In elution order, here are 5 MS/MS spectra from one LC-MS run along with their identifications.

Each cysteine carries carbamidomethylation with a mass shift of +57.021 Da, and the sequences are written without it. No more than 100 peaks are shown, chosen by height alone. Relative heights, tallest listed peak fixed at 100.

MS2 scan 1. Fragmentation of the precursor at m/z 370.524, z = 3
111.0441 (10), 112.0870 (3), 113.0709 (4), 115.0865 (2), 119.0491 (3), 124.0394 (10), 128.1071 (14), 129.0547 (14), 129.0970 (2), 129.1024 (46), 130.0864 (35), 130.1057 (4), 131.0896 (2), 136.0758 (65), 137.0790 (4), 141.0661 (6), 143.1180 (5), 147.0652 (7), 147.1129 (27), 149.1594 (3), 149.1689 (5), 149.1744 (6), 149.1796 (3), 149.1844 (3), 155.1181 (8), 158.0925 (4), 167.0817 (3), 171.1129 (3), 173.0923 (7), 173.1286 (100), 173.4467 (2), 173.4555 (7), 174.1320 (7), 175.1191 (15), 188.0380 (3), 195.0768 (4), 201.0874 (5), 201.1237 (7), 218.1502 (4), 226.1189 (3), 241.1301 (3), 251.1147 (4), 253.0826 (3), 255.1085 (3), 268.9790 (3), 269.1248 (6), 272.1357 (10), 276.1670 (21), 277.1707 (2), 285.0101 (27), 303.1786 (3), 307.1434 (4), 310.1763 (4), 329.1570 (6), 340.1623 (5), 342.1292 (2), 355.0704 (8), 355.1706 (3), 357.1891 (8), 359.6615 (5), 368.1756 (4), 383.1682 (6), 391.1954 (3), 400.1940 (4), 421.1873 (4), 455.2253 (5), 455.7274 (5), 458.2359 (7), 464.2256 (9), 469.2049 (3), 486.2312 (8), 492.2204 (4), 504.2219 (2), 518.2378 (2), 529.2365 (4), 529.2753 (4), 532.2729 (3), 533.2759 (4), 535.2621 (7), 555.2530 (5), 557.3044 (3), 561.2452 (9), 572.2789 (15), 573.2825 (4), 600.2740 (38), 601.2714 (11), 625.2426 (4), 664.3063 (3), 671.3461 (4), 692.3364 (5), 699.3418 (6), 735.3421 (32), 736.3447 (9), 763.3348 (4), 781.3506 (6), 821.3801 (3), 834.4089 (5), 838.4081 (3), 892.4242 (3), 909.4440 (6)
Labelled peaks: 147.1129 [y1]; 310.1763 [y2]; 838.4081 [y6]; 909.4440 [y7]; 455.2253 [y7++]; 201.1237 [b2]; 557.3044 [b5]; 129.1024 [y1-H2O]; 130.0864 [y1-NH3]; 692.3364 [y5-NH3]; 821.3801 [y6-NH3]; 892.4242 [y7-NH3]; 173.1286 [a2]; 357.1891 [internal-AER]; 400.1940 [internal-REN]; 486.2312 [internal-AERE]; 529.2365 [internal-EREN]; 112.0870 [imm(R-NH3)]; 136.0758 [imm(Y)]; 130.1057 [y1-H2O isotope]; 131.0896 [y1-NH3 isotope]; 137.0790 [imm(Y) isotope]; 174.1320 [a2 isotope]; 455.7274 [y7++ isotope]
ID: TVAERENYK
Assignment confidence: 0.95
Explained intensity: 42%

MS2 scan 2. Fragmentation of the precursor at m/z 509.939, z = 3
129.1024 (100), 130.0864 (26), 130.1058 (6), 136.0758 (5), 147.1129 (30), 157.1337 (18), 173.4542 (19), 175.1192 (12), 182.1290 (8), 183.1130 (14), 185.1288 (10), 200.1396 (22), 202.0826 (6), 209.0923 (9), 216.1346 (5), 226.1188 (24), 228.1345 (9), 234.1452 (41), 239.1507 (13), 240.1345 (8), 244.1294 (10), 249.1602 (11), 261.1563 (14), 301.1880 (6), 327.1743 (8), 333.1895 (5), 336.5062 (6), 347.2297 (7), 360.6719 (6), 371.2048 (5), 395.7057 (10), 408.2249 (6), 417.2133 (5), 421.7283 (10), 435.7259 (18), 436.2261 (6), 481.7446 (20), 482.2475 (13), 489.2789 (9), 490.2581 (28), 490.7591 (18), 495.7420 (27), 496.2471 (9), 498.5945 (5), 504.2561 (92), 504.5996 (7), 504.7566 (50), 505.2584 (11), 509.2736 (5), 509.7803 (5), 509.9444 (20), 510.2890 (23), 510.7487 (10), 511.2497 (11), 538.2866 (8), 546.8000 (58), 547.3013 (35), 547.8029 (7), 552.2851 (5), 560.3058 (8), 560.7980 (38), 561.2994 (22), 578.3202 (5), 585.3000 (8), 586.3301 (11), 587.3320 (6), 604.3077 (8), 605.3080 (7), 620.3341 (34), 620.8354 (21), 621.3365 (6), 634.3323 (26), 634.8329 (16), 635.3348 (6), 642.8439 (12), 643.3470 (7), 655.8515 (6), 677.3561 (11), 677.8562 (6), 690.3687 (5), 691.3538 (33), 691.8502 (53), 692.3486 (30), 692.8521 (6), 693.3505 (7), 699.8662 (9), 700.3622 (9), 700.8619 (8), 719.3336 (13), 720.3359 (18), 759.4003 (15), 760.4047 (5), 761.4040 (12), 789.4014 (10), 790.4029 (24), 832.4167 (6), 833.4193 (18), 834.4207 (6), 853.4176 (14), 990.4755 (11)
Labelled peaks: 147.1129 [y1]; 261.1563 [y2]; 408.2249 [y3]; 585.3000 [b5]; 371.2048 [b6++]; 435.7259 [b7++]; 504.2561 [b8++]; 560.7980 [b9++]; 634.3323 [b10++]; 691.3538 [b11++]; 129.1024 [y1-H2O]; 130.0864 [y1-NH3]; 244.1294 [y2-NH3]; 239.1507 [b2-NH3]; 853.4176 [b7-NH3]; 990.4755 [b8-NH3]; 495.7420 [b8-NH3++]; 552.2851 [b9-NH3++]; 130.1058 [y1-H2O isotope]; 436.2261 [b7++ isotope]; 496.2471 [b8-NH3++ isotope]; 504.7566 [b8++ isotope]; 505.2584 [b8++ 2nd isotope]; 561.2994 [b9++ isotope]; 634.8329 [b10++ isotope]; 635.3348 [b10++ 2nd isotope]; 691.8502 [b11++ isotope]; 692.3486 [b11++ 2nd isotope]; 692.8521 [b11++ 3rd isotope]
ID: VREAEREHIFNK
Assignment confidence: 0.99
Explained intensity: 44%

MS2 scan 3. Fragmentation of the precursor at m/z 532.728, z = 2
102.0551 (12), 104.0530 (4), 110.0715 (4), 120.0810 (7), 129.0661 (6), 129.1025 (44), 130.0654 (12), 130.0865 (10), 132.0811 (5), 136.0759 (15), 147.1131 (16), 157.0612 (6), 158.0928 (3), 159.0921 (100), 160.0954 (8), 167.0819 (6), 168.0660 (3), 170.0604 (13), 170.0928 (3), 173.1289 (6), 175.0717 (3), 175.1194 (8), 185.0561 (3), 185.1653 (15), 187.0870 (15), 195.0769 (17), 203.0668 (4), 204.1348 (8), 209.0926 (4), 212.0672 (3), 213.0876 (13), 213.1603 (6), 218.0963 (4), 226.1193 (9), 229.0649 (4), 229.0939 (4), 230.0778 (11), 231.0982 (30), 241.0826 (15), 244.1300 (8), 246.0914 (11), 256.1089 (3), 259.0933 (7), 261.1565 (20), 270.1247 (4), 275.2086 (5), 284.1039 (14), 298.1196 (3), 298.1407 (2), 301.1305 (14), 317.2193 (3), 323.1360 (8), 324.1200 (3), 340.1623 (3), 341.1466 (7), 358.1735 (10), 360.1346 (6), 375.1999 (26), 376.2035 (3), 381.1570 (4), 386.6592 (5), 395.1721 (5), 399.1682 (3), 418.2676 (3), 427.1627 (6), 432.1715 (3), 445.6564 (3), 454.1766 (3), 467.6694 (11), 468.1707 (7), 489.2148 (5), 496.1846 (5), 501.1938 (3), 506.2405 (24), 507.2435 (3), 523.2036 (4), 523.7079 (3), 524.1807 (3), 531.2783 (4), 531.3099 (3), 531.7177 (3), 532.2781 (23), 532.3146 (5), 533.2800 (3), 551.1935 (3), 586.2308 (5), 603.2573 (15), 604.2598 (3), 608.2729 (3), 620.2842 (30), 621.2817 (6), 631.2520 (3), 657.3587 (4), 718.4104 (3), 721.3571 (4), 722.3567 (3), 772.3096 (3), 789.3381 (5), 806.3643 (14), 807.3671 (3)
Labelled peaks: 147.1131 [y1]; 261.1565 [y2]; 375.1999 [y3]; 506.2405 [y4]; 620.2842 [y5]; 806.3643 [y6]; 259.0933 [b2]; 129.1025 [y1-H2O]; 130.0865 [y1-NH3]; 244.1300 [y2-NH3]; 358.1735 [y3-NH3]; 489.2148 [y4-NH3]; 603.2573 [y5-NH3]; 789.3381 [y6-NH3]; 395.1721 [y6-NH3++]; 241.0826 [b2-H2O]; 427.1627 [b3-H2O]; 102.0551 [a1]; 231.0982 [a2]; 218.0963 [internal-NM-CO]; 229.0939 [internal-NN]; 246.0914 [internal-NM]; 301.1305 [internal-WN]; 360.1346 [internal-NMN]; 432.1715 [internal-WNM]; 104.0530 [imm(M)]; 159.0921 [imm(W)]; 160.0954 [imm(W) isotope]; 376.2035 [y3 isotope]; 507.2435 [y4 isotope]; 604.2598 [y5-NH3 isotope]; 621.2817 [y5 isotope]; 807.3671 [y6 isotope]
ID: EEWNMNNK
Assignment confidence: 0.99
Explained intensity: 55%

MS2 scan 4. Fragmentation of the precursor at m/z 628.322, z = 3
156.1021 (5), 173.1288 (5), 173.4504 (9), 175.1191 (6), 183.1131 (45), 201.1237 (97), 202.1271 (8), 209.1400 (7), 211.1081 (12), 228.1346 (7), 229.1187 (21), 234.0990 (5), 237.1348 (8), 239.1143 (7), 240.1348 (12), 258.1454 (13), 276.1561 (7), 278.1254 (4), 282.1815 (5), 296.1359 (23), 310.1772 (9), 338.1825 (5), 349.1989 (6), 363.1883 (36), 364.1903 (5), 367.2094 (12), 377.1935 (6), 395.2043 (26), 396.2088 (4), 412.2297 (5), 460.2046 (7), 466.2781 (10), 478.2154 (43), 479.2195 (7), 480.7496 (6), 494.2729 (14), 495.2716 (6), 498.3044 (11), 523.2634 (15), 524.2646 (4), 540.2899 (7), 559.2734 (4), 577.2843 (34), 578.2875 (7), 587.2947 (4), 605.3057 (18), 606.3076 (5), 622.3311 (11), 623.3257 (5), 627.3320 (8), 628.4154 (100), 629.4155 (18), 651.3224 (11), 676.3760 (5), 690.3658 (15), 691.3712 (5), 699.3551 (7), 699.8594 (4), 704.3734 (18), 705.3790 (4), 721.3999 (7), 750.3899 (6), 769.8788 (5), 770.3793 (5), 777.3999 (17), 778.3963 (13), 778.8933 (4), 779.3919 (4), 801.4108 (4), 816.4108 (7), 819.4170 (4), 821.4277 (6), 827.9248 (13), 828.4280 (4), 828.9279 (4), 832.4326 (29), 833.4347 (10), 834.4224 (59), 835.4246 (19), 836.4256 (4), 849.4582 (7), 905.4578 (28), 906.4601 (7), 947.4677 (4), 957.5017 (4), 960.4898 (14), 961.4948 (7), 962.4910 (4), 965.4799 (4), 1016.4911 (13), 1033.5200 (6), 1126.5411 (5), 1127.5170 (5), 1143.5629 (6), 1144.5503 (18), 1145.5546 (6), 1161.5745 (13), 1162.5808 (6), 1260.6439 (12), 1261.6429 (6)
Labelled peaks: 276.1561 [y2]; 363.1883 [y3]; 478.2154 [y4]; 577.2843 [y5]; 690.3658 [y6]; 777.3999 [y7]; 834.4224 [y8]; 905.4578 [y9]; 1033.5200 [y10]; 1161.5745 [y11]; 1260.6439 [y12]; 699.3551 [y13++]; 827.9248 [y16++]; 229.1187 [b2]; 258.1454 [y2-H2O]; 460.2046 [y4-H2O]; 559.2734 [y5-H2O]; 816.4108 [y8-H2O]; 1016.4911 [y10-NH3]; 1143.5629 [y11-H2O]; 1144.5503 [y11-NH3]; 769.8788 [y15-NH3++]; 819.4170 [y16-NH3++]; 211.1081 [b2-H2O]; 310.1772 [b3-H2O]; 605.3057 [b6-H2O]; 704.3734 [b7-H2O]; 832.4326 [b8-H2O]; 960.4898 [b9-H2O]; 480.7496 [b9-H2O++]; 201.1237 [a2]; 209.1400 [internal-HV-CO]; 228.1346 [internal-VQ]; 237.1348 [internal-HV]; 239.1143 [internal-TH]; 278.1254 [internal-GTH-H2O]; 296.1359 [internal-GTH]; 338.1825 [internal-THV]; 395.2043 [internal-VGTH]; 202.1271 [a2 isotope]; 364.1903 [y3 isotope]; 396.2088 [internal-VGTH isotope]; 479.2195 [y4 isotope]; 578.2875 [y5 isotope]; 606.3076 [b6-H2O isotope]; 691.3712 [y6 isotope]; 699.8594 [y13++ isotope]; 705.3790 [b7-H2O isotope]; 770.3793 [y15-NH3++ isotope]; 778.3963 [y7 isotope]; 828.4280 [y16++ isotope]; 828.9279 [y16++ 2nd isotope]; 833.4347 [b8-H2O isotope]; 835.4246 [y8 isotope]; 836.4256 [y8 2nd isotope]; 906.4601 [y9 isotope]; 961.4948 [b9-H2O isotope]; 962.4910 [b9-H2O 2nd isotope]; 1145.5546 [y11-NH3 isotope]; 1162.5808 [y11 isotope]; 1261.6429 [y12 isotope]
ID: EVVGTHVQQAGSLVDSEK
Assignment confidence: 0.99
Explained intensity: 67%

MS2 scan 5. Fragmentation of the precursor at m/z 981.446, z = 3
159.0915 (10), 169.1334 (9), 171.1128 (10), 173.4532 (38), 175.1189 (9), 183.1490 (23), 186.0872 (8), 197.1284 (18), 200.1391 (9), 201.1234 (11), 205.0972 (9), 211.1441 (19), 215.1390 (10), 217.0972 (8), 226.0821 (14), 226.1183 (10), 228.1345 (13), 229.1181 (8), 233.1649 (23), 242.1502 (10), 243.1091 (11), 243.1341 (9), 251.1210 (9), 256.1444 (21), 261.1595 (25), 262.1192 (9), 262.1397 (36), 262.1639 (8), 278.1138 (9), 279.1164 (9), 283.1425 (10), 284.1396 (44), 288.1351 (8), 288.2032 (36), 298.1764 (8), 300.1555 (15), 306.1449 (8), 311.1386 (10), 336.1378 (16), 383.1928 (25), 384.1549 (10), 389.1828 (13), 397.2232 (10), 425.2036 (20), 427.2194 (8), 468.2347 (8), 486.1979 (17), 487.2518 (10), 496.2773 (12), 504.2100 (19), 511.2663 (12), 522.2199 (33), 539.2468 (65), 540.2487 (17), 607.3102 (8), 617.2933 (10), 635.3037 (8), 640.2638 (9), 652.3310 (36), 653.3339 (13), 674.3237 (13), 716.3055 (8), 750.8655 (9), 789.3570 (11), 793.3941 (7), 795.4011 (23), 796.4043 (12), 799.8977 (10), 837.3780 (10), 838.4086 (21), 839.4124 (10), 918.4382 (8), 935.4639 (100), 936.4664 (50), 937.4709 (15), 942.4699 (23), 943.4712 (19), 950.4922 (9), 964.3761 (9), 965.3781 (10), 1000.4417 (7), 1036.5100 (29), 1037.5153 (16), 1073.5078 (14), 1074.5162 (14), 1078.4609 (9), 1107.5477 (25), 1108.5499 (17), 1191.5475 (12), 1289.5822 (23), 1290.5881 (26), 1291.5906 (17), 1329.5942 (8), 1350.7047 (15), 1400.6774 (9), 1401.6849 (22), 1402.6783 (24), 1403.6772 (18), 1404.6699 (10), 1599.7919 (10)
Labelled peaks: 262.1397 [y2]; 425.2036 [y3]; 539.2468 [y4]; 652.3310 [y5]; 838.4086 [y6]; 935.4639 [y7]; 468.2347 [y7++]; 1036.5100 [y8]; 1107.5477 [y9]; 205.0972 [b2]; 306.1449 [b3]; 522.2199 [b5]; 635.3037 [b6]; 918.4382 [y7-NH3]; 288.1351 [b3-H2O]; 389.1828 [b4-H2O]; 504.2100 [b5-H2O]; 617.2933 [b6-H2O]; 837.3780 [b8-H2O]; 1000.4417 [b9-H2O]; 607.3102 [a6]; 384.1549 [internal-GYY]; 397.2232 [internal-PWI]; 486.1979 [internal-DQNQ]; 511.2663 [internal-PWIN]; 789.3570 [internal-PWINYD]; 159.0915 [imm(W)]; 540.2487 [y4 isotope]; 653.3339 [y5 isotope]; 839.4124 [y6 isotope]; 936.4664 [y7 isotope]; 937.4709 [y7 2nd isotope]; 1037.5153 [y8 isotope]; 1108.5499 [y9 isotope]
ID: FGTTDIGYYFNADQNQATPWINYDK
Assignment confidence: 0.99
Explained intensity: 42%

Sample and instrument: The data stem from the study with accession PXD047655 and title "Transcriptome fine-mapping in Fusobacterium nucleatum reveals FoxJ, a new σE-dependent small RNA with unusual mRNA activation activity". The sample originates from Fusobacterium nucleatum subsp. nucleatum ATCC 23726. Sample conditions: strain: ATCC 23726; material: cells; genome: NZ_CP028109.1. Digestion: trypsin. For these measurements the instrument was Orbitrap Fusion and fragmentation was done by HCD.